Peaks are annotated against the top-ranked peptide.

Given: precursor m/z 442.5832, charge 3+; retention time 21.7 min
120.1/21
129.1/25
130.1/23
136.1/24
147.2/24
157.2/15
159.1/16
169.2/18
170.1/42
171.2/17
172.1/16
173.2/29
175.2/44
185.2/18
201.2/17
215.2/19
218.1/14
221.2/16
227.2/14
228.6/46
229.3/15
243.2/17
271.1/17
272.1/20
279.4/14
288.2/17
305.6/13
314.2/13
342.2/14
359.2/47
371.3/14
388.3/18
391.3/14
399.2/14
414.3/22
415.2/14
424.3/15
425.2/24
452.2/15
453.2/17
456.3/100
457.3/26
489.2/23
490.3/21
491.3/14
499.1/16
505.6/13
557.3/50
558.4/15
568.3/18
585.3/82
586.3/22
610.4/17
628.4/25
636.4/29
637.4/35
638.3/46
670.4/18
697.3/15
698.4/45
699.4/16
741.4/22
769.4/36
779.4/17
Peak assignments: 456.3 -> y(4) or b(4), 585.3 -> b(5), 557.3 -> y(5), 359.2 -> y(3) or b(3), 228.6 -> b(4) 2+ or y(4) 2+, 698.4 -> b(6), 175.2 -> y(1), 769.4 -> b(7), 628.4 -> y(6), 586.3 -> b(5) iso1, 741.4 -> y(7), 568.3 -> b(5)-NH3, 288.2 -> y(2), 271.1 -> b(2)-NH3 or y(2)-NH3, 699.4 -> b(6) iso1, 558.4 -> y(5) iso1, 371.3 -> y(7) 2+, 342.2 -> b(3)-NH3 or y(3)-NH3
Rank 1: MRAPELATPAIR (99%)
Molecular formula: C57H100N18O16S | Share of listed intensity explained: 41% | Cleavages seen: 5 of 11 | From protein: Vascular endothelial growth factor receptor 3 (Flt4, P35917) | Position in protein: 1134-1145 | Species: Mus musculus

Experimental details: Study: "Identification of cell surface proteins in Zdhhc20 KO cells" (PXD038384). The biological source of the sample is Mus musculus. Digestion of the proteins employed trypsin. The instrument in this experiment was Orbitrap Fusion Lumos; ions were fragmented by HCD. Fragments were measured at unit resolution, so match them within 0.5 m/z.